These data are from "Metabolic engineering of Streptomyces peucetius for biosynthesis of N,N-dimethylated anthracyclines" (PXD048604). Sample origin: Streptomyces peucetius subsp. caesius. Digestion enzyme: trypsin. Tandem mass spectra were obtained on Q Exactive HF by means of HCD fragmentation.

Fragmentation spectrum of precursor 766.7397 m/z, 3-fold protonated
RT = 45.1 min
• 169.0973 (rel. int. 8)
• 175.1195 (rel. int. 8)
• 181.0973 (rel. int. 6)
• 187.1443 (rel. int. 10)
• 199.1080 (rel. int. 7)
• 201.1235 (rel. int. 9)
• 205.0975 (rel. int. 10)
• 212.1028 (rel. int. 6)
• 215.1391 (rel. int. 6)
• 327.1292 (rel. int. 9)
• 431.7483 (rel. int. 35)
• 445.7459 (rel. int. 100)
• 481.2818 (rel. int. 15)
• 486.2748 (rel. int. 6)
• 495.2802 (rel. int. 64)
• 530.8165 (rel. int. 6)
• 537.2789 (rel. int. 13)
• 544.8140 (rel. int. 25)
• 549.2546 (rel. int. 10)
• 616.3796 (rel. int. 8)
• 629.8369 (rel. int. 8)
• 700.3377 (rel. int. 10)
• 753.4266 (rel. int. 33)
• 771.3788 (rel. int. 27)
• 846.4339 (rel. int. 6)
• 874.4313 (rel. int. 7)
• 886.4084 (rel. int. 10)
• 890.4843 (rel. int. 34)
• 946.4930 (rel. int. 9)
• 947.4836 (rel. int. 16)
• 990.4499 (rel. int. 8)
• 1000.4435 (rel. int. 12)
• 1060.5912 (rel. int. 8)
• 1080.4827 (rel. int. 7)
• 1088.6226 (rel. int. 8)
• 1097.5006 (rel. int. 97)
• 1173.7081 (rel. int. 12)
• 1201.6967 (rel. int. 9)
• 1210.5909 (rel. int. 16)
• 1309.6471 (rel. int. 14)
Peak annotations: y1+ 175.1195, y5+ 537.2789, y6+ 700.3377, y7+ 771.3788, y8+ 886.4084, y9+ 1000.4435, y10+ 1097.5006, y10++ 549.2546, y11+ 1210.5909, y12+ 1309.6471, b2+ 215.1391, b7+ 753.4266, b8+ 890.4843, b8++ 445.7459, b9++ 495.2802, b10+ 1088.6226, b10++ 544.8140, b11+ 1201.6967, y10-NH3+ 1080.4827, b9-H2O++ 486.2748, a2+ 187.1443, a11+ 1173.7081, internal-PN 212.1028, internal-PND 327.1292
Plausible peptides:
1. TLLRPGDHVVIPNDAYGGTFR [0.99]
Modified residues: none
Chemical formula: C103H160N30O30
Mass error: +2.4 ppm
Matched intensity: 77%
Cleavages seen: 12 of 20
Protein match: Cystathionine gamma-synthase (OGH68_23175, A0ABY6ID04)
Residues: 92-112
Organism: Streptomyces peucetius
Precursor neutral mass: 2297.197 Da
Order not fixed by the main ion series: T1-L2, L3-D7, G17-F20